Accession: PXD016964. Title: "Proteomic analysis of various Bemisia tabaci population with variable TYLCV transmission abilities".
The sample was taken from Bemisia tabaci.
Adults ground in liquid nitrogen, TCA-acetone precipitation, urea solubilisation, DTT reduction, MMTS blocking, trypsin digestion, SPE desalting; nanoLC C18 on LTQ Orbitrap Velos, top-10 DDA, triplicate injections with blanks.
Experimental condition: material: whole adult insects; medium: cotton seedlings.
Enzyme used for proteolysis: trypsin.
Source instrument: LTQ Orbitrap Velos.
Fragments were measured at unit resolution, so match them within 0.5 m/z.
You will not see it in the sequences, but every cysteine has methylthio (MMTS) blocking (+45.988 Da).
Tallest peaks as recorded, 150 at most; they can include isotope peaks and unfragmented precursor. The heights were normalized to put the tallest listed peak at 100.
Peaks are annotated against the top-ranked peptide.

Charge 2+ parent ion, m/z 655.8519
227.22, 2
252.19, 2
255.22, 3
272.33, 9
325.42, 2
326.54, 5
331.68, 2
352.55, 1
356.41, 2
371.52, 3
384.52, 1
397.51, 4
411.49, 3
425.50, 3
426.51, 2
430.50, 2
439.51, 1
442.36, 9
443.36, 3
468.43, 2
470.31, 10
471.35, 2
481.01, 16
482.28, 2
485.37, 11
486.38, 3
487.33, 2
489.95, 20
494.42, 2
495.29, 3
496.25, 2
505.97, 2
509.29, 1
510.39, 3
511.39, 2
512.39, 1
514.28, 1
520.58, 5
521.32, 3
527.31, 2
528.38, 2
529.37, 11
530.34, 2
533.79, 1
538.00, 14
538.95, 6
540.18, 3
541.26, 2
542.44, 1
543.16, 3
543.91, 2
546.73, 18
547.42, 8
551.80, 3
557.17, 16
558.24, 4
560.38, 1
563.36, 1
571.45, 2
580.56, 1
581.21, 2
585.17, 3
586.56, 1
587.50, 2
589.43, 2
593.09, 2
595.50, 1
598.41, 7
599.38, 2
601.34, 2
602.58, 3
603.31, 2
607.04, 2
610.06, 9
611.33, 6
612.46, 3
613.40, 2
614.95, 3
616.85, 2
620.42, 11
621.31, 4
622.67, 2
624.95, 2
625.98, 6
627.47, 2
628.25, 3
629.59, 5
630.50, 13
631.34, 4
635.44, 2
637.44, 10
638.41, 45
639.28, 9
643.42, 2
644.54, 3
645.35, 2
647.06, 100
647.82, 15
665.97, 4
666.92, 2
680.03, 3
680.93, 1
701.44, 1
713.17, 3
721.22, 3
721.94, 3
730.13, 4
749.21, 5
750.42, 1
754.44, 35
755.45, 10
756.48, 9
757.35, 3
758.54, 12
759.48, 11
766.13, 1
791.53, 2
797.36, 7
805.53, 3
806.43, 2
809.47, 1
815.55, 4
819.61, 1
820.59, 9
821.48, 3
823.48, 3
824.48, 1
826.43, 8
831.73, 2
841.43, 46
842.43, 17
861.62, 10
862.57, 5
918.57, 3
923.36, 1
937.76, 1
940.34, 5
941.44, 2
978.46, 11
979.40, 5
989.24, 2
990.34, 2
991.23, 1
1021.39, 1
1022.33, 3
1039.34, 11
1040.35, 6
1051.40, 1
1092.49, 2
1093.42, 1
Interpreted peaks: 485.37: y4+, 598.41: y5+, 754.44: y7+, 841.43: y8+, 978.46: y9+, 489.95: y9++, 1092.49: y10+, 546.73: y10++, 620.42: y11++, 470.31: b4+, 557.17: b5+, 826.43: b8+, 940.34: b9+, 1039.34: b10+, 823.48: y8-H2O+, 647.06: p-H2O++, 471.35: b4+ isotope, 486.38: y4+ isotope, 558.24: b5+ isotope, 599.38: y5+ isotope, 755.45: y7+ isotope, 824.48: y8-H2O+ isotope, 842.43: y8+ isotope, 941.44: b9+ isotope, 979.40: y9+ isotope, 1040.35: b10+ isotope, 1093.42: y10+ isotope
Candidate peptides:
1. AFNHSVGLNVPR (near certain, 99%)
Modified residues: none
Molecular formula: C58H91N19O16